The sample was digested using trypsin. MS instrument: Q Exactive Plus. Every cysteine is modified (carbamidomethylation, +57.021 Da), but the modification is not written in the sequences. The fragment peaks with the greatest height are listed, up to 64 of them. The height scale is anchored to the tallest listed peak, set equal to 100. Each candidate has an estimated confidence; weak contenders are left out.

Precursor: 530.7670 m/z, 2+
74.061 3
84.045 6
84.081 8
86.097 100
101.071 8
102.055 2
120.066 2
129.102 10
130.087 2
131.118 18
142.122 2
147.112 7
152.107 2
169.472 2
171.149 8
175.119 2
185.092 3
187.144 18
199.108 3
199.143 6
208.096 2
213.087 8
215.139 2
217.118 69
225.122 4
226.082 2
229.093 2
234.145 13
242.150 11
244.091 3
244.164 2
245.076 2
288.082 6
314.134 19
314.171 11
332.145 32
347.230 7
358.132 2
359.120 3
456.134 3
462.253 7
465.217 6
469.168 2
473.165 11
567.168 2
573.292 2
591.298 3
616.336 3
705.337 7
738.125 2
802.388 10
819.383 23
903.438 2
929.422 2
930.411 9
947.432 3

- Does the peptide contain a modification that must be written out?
  Nope.

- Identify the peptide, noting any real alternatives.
  - IQNNEDISK (99%)

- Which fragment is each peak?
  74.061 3 none
84.045 6 imm(E-H2O)
84.081 8 imm(K-NH3)
86.097 100 imm(L/I)
101.071 8 imm(Q)
102.055 2 imm(E)
120.066 2 none
129.102 10 y1-H2O
130.087 2 y1-NH3
131.118 18 none
142.122 2 none
147.112 7 y1
152.107 2 none
169.472 2 none
171.149 8 none
175.119 2 none
185.092 3 none
187.144 18 none
199.108 3 none
199.143 6 none
208.096 2 none
213.087 8 none
215.139 2 none
217.118 69 y2-NH3
225.122 4 b2-NH3
226.082 2 internal NE-H2O
229.093 2 internal NN
234.145 13 y2
242.150 11 b2
244.091 3 internal NE
244.164 2 none
245.076 2 internal ED
288.082 6 none
314.134 19 none
314.171 11 none
332.145 32 none
347.230 7 y3
358.132 2 internal NNE
359.120 3 internal NED
456.134 3 none
462.253 7 y4
465.217 6 y8-H2O^2
469.168 2 none
473.165 11 internal NNED
567.168 2 none
573.292 2 y5-H2O
591.298 3 y5
616.336 3 none
705.337 7 y6
738.125 2 none
802.388 10 none
819.383 23 y7
903.438 2 none
929.422 2 y8-H2O
930.411 9 y8-NH3
947.432 3 y8

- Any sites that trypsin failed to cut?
  Zero missed sites.

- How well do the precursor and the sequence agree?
  Expected m/z 530.7671; deviation -0.2 ppm.

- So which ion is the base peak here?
  m/z: 86.097 | Ion: imm(L/I) | Description: the immonium ion of leucine or isoleucine

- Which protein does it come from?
  60S ribosomal protein L7, putative (PBANKA_0405500, A0A509AFE2), residues 176 to 184.